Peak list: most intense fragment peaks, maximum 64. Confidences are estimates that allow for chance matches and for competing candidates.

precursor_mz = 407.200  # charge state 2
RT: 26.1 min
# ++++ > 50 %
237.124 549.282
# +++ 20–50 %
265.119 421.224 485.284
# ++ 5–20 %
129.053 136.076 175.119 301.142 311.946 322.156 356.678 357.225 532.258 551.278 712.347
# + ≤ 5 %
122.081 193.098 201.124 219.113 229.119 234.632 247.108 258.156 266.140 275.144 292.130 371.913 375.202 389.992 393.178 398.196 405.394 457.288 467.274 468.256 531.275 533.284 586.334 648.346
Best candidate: TYQVM(+15.99)R
Confidence: 0.99
Modified residues: oxidation on M5
Formula: C34H56N10O11S
Theoretical neutral mass: 812.3851 Da
Share of listed intensity explained: 80%
Species: Homo sapiens
Residues whose order the peaks leave open: none
Labelled peaks: 175.119 (y1 +R), 322.156 (y2 +M(+15.99)), 421.224 (y3 +V), 549.282 (y4 +Q), 275.144 (y4++), 712.347 (y5 +Y), 356.678 (y5++), 265.119 (b2 +TY), 393.178 (b3 +Q), 258.156 (y2-CH4SO), 357.225 (y3-CH4SO), 485.284 (y4-CH4SO), 531.275 (y4-H2O), 532.258 (y4-NH3), 648.346 (y5-CH4SO), 247.108 (b2-H2O), 237.124 (a2), 375.202 (prec-CH4SO++), 398.196 (prec-H2O++), 292.130 (YQ internal), 136.076 (immonium Y)

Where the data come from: Derived from Homo sapiens. Proteins were subjected to digestion with trypsin. Fragmentation by HCD.